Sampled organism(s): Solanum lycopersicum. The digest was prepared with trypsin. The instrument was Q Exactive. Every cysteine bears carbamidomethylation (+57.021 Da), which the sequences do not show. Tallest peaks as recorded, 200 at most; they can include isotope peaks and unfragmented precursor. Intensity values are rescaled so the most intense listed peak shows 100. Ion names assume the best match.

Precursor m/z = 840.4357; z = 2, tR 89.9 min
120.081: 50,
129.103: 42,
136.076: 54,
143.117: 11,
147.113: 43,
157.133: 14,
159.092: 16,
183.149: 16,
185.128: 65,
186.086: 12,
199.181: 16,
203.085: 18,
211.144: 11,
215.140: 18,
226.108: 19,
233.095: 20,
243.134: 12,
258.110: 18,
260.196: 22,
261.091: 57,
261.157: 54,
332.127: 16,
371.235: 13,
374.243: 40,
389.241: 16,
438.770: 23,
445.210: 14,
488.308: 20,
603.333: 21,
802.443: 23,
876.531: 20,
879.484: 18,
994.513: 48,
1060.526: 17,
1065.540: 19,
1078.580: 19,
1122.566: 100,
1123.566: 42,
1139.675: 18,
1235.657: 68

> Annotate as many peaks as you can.
147.113 y1 +K; 260.196 y2 +L; 389.241 y3 +E; 488.308 y4 +V; 603.333 y5 +D; 879.484 y7 +YI; 994.513 y8 +D; 1065.540 y9 +A; 1122.566 y10 +G; 1235.657 y11 +L; 185.128 b2 +LA; 445.210 b4 +ME; 129.103 y1-H2O; 371.235 y3-H2O; 157.133 a2; 203.085 internal AM; 215.140 internal EL-CO; 233.095 internal ME-CO; 243.134 internal EL; 261.091 internal ME; 332.127 internal AME; 136.076 Y immonium; 1123.566 y10 isotope

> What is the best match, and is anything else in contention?
LAMELGADYIDVELK - 99%

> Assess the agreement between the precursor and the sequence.
The error is +4.8 ppm relative to the theoretical m/z of 840.4317.

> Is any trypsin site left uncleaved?
None present.

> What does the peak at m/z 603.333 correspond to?
The peak at m/z 603.333 is y5: the last 5 residues (DVELK), charge 1+.

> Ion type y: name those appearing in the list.
y1, y2, y3, y4, y5, y7, y8, y9, y10 and y11.